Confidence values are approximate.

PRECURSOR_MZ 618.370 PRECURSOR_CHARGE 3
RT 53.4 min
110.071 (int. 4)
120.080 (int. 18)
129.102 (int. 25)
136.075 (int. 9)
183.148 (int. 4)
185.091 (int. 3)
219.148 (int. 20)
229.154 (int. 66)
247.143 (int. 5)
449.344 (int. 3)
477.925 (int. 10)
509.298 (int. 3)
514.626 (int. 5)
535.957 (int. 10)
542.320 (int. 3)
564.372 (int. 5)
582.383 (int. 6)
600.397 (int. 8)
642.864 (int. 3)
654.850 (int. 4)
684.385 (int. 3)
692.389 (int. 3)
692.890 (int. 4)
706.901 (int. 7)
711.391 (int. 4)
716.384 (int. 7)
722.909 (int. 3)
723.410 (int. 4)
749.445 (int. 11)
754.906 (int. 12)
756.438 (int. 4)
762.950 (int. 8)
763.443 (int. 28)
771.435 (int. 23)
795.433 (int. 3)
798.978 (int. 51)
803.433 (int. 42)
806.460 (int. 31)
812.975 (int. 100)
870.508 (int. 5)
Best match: LKAVRVSTEANRSIVPI
Confidence: high, 90%
Monoisotopic mass: 1852.0894 Da
Matched intensity: 42%
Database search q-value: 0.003
Source protein: Protein XRP2 (RP2, O75695)
Location: 207-223
Measured neutral mass: 1852.088 Da
Ions assigned:
812.98  b15²⁺
229.15  y2
806.46  y15²⁺
763.44  b14²⁺
706.90  b13²⁺
870.51  y16²⁺

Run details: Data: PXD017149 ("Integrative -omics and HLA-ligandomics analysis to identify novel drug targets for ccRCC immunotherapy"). Biological source: Homo sapiens. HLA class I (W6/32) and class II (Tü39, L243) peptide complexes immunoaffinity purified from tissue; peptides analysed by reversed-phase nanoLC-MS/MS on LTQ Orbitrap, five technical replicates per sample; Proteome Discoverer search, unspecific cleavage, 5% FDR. The peptides were analyzed without enzymatic digestion. Instrument: LTQ Orbitrap, HCD.